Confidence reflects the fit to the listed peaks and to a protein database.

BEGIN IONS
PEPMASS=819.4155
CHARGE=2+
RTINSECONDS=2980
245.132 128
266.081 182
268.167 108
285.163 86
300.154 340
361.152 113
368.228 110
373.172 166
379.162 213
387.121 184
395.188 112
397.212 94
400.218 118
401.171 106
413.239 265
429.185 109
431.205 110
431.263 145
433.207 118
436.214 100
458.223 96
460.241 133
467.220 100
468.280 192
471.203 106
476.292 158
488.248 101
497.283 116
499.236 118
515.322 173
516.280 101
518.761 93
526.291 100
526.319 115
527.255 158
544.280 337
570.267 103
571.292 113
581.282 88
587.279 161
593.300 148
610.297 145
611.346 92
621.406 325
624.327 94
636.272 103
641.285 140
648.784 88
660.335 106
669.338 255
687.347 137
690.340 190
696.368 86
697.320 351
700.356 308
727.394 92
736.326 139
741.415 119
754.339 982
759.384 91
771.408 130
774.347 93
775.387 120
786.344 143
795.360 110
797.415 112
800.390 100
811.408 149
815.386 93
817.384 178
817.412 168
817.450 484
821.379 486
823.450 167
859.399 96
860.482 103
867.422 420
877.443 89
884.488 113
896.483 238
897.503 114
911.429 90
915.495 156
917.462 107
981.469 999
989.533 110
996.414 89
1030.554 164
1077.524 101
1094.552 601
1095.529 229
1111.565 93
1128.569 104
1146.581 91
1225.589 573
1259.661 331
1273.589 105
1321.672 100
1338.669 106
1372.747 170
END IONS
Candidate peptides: {"GEILMLNIGSM(+15.99)STGAK": "99%"}
PTMs: oxidation on M11
Monoisotopic mass: 1636.8164 Da
Mass error: +0.0 ppm
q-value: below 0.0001
Precursor neutral mass: 1636.816 Da
Interpreted peaks: 300.154 [b(3)], 413.239 [b(4)], 544.280 [b(5)], 690.340 [y(8)-CH4SO], 697.320 [y(7)], 736.326 [y(8)-H2O], 754.339 [y(8)], 771.408 [b(7)], 867.422 [y(9)], 884.488 [b(8)], 917.462 [y(10)-CH4SO], 981.469 [y(10)], 1030.554 [y(11)-CH4SO], 1077.524 [y(11)-NH3], 1094.552 [y(11)], 1225.589 [y(12)], 1338.669 [y(13)]

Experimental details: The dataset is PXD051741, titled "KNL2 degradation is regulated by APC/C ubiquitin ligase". The sample material stems from Arabidopsis thaliana. Sample conditions: extract: IgG bead affinity purification, in-gel tryptic digest. Digestion of the proteins employed trypsin. Tandem mass spectra were obtained on maXis.